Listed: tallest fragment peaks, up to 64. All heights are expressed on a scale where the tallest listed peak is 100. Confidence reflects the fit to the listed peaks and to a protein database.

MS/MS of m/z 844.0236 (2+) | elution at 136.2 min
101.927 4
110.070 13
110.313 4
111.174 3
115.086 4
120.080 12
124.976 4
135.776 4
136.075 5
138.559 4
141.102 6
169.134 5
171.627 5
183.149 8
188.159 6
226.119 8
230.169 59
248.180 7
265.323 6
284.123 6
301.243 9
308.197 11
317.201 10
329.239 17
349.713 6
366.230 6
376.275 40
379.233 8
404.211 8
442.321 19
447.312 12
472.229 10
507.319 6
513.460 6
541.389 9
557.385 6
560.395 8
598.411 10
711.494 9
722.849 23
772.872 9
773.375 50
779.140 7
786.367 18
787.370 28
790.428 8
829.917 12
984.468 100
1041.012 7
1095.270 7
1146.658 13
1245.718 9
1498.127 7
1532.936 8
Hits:
#1 (+229.16)-VLVGLASEELAK(+229.16) (confidence 99%)
Elemental formula: C71[13C]8H137N15[15N]2O22
Mass error: -0.4 ppm
Organism: Felis catus
Explained peaks:
y1	376.275
y2	447.312
y3	560.395
y9	1146.658
y10	1245.718
b1	329.239
b2	442.321
b3	541.389
b4	598.411
b5	711.494
a1	301.243
tag ion	230.169

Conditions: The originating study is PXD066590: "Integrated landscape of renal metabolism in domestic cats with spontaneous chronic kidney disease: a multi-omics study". The specimen is from Felis catus. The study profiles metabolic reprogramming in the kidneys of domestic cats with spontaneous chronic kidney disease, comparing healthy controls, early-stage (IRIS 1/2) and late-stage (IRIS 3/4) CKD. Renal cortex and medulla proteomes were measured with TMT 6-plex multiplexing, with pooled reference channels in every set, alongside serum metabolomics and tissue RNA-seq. The sample: material: kidney cortex. The protease here was trypsin. The instrument was Orbitrap Fusion Lumos.